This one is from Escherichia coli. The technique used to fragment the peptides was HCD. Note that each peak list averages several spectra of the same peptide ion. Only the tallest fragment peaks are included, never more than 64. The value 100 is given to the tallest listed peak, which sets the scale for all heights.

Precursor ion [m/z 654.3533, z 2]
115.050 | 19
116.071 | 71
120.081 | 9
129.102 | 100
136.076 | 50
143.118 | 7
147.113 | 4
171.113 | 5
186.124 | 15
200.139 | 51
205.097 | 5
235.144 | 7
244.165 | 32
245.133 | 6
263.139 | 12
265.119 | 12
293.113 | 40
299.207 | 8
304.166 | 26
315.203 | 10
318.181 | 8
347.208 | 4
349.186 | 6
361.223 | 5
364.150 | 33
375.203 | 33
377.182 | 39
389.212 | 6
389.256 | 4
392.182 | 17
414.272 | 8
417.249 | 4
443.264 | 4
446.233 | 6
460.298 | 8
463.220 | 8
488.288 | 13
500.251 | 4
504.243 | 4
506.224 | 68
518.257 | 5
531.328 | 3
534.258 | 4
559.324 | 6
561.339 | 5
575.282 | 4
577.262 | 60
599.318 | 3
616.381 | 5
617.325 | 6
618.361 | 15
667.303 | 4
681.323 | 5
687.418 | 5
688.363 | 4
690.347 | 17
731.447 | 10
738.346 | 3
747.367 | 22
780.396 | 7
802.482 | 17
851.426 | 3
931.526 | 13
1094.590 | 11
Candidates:
* [+43.0058]-AVYEAIGFVAKP	secure, 99%
Formula: C62H94N14O17
Calculated mass: 1306.6921 Da
Intensity explained: 77%
From protein: Tryptophan--tRNA ligase (trpS, P00954)
Location: 323-334
Order taken from the database: none
Peak assignments:
* 115.050 = b_1
* 116.071 = y_1
* 120.081 = imm F
* 136.076 = imm Y
* 143.118 = internal IG-CO
* 171.113 = internal IG
* 186.124 = a_2
* 200.139 = internal AK
* 205.097 = internal GF
* 235.144 = internal VY-CO
* 244.165 = y_2
* 263.139 = internal VY
* 265.119 = internal YE-CO
* 293.113 = internal YE
* 299.207 = internal VAK
* 304.166 = internal GFV
* 315.203 = y_3
* 318.181 = internal IGF
* 349.186 = a_3
* 364.150 = internal YEA
* 375.203 = internal GFVA
* 377.182 = b_3
* 389.212 = internal AIGF
* 392.182 = internal VYE
* 414.272 = y_4
* 417.249 = internal IGFV
* 463.220 = internal VYEA
* 506.224 = b_4
* 561.339 = y_5
* 577.262 = b_5
* 618.361 = y_6
* 690.347 = b_6
* 731.447 = y_7
* 747.367 = b_7
* 802.482 = y_8
* 931.526 = y_9
* 1094.590 = y_10